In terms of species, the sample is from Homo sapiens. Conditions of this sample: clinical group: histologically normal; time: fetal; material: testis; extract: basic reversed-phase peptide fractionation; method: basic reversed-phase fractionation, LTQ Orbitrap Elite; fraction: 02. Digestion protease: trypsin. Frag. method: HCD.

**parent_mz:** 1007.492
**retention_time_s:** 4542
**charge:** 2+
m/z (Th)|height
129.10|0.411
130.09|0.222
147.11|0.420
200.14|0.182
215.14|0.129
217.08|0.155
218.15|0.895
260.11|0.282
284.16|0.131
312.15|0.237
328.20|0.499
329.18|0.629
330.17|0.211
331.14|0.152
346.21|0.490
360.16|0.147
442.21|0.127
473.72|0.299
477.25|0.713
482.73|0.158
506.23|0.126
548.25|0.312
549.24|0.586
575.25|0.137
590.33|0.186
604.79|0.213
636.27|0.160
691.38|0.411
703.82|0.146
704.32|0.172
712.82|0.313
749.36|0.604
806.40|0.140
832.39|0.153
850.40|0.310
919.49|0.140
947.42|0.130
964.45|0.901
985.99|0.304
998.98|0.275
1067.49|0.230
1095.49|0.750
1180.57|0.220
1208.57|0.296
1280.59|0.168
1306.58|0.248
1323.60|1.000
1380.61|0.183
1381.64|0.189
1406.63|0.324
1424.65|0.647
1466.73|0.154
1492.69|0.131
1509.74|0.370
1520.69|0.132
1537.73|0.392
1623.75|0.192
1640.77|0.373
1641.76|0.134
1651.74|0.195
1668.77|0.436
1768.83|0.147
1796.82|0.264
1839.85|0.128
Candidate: (carb)-FRSDSITNMLDTLMQAK (0.99)
Modified residues: carbamylation on the N-terminus
Chemical formula: C84H140N24O29S2
Monoisotopic mass: 2012.9659 Da
Share of listed intensity explained: 89%
Protein: Steroid 17-alpha-hydroxylase/17,20 lyase (CYP17A1, P05093)
Protein positions: 254-270
Residues the ladder does not order: F1-D4
Assigned peaks: 129.10 is y1-H2O+, 130.09 is y1-NH3+, 147.11 is y1+, 200.14 is y2-H2O+, 215.14 is internal-IT, 217.08 is internal-DT, 218.15 is y2+, 260.11 is internal-MQ, 312.15 is internal-LDT-H2O, 328.20 is y3-H2O+, 329.18 is y3-NH3+, 330.17 is internal-LDT, 331.14 is internal-MQA, 346.21 is y3+, 360.16 is internal-MLD, 473.72 is b8-H2O++, 477.25 is y4+, 482.73 is b8++, 548.25 is b9++, 549.24 is b4+, 590.33 is y5+, 604.79 is b10++, 636.27 is b5+, 691.38 is y6+, 703.82 is b12-H2O++, 704.32 is b12-NH3++, 712.82 is b12++, 749.36 is b6+, 806.40 is y7+, 832.39 is b7-H2O+, 850.40 is b7+, 919.49 is y8+, 947.42 is b8-NH3+, 964.45 is b8+, 998.98 is prec-NH3++, 1067.49 is a9+, 1095.49 is b9+, 1180.57 is a10+, 1208.57 is b10+, 1306.58 is b11-NH3+, 1323.60 is b11+, 1406.63 is b12-H2O+, 1424.65 is b12+, 1509.74 is a13+, 1520.69 is b13-NH3+, 1537.73 is b13+, 1640.77 is a14+, 1651.74 is b14-NH3+, 1668.77 is b14+, 1768.83 is a15+, 1796.82 is b15+